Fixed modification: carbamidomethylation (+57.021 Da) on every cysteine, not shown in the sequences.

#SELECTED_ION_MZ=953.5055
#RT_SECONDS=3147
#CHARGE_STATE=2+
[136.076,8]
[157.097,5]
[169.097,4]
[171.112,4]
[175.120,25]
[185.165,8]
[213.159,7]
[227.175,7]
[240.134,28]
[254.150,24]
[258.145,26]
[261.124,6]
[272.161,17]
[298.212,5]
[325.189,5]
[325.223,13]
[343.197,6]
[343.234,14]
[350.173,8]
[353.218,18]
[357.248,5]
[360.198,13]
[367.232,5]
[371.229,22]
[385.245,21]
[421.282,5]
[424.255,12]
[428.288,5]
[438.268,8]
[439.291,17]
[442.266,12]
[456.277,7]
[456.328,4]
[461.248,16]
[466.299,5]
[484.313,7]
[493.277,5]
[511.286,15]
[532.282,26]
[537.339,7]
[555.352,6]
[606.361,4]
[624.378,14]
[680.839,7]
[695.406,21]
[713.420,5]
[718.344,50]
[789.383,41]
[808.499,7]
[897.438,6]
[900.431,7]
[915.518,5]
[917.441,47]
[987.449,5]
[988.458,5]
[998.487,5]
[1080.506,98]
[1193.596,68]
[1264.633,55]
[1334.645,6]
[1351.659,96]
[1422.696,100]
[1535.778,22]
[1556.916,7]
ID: VGTLLASALYQAGEATGQR
Conf.: 99%
PTMs: none
Protein match: Uncharacterized protein (MXAN_4685, Q1D3C2)
Residues: 285-303
Organism: Myxococcus xanthus
Neutral mass: 1904.996 Da
Order not shown by the fragments: V1-G2, G13-E14, G17-Q18
Peak assignments: immonium Y (136.076), b2 (157.097), y1 (175.120), internal LL (227.175), b3-H2O (240.134), internal GTL-H2O (254.150), b3 (258.145), internal GTL (272.161), internal LLA (298.212), internal LASA (343.197), a4 (343.234), b4-H2O (353.218), y3 (360.198), b4 (371.229), internal GTLL (385.245), y4 (461.248), b5-H2O (466.299), b5 (484.313), y5 (532.282), b6-H2O (537.339), b6 (555.352), b7-H2O (624.378), b8-H2O (695.406), b8 (713.420), y7 (718.344), y8 (789.383), b9-H2O (808.499), y9 (917.441), y10 (1080.506), y11 (1193.596), y12 (1264.633), y13-NH3 (1334.645), y13 (1351.659), y14 (1422.696), y15 (1535.778)

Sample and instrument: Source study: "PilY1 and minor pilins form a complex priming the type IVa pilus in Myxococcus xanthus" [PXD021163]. The sample material stems from Myxococcus xanthus DK 1622. Sample conditions: strain: DK1622 derivative. The peptides result from digestion with trypsin. Acquired on Q Exactive.